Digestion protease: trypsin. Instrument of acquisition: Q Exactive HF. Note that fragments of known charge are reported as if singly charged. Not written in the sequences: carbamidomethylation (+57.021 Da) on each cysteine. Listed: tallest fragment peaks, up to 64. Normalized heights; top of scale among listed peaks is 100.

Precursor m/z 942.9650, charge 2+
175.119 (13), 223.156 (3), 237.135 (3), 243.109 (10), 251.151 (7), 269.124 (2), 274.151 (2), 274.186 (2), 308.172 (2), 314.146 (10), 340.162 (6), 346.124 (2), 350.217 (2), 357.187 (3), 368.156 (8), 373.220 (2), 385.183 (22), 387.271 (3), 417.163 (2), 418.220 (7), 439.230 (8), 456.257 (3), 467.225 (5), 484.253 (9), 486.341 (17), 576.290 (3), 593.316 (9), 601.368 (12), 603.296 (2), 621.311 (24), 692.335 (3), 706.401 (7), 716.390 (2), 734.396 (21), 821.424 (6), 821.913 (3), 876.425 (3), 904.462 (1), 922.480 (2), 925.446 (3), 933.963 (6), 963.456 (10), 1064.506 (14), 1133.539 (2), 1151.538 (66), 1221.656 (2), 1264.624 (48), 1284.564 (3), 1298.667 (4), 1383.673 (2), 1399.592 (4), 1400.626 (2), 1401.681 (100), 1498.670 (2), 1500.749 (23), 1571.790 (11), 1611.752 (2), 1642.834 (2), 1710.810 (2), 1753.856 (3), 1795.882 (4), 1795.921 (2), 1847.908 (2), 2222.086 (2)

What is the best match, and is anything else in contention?
GGQAAVHLSTSCDDVLVR (0.99)

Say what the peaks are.
175.119 y1 | 274.186 y2 | 387.271 y3 | 486.341 y4 | 601.368 y5 | 716.390 y6 | 876.425 y7 | 963.456 y8 | 1064.506 y9 | 1151.538 y10 | 1264.624 y11 | 1401.681 y12 | 1500.749 y13 | 1571.790 y14 | 1642.834 y15 | 821.913 y15^2 | 243.109 b3 | 314.146 b4 | 385.183 b5 | 484.253 b6 | 621.311 b7 | 734.396 b8 | 821.424 b9 | 922.480 b10 | 1284.564 b13 | 1399.592 b14 | 1498.670 b15 | 1611.752 b16 | 1710.810 b17 | 1383.673 y12-H2O | 692.335 y12-H2O^2 | 1753.856 y16-NH3 | 368.156 b5-NH3 | 467.225 b6-NH3 | 603.296 b7-H2O | 904.462 b10-H2O | 357.187 a5 | 456.257 a6 | 593.316 a7 | 706.401 a8 | 933.963 p-H2O^2 | 223.156 HL-CO internal | 237.135 VH internal | 251.151 HL internal | 308.172 AVH internal | 350.217 VHL internal | 439.230 HLST internal

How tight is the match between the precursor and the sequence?
Error in ppm: -0.3 (calculated m/z 942.9653).

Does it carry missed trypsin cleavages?
None were missed.

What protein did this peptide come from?
SnoaL-like domain-containing protein (SRIMR7_02430, A0ABY3YUI3), residues 113 to 130.

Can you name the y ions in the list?
y1, y2, y3, y4, y5, y6, y7, y8, y9, y10, y11, y12, y13, y14 and y15.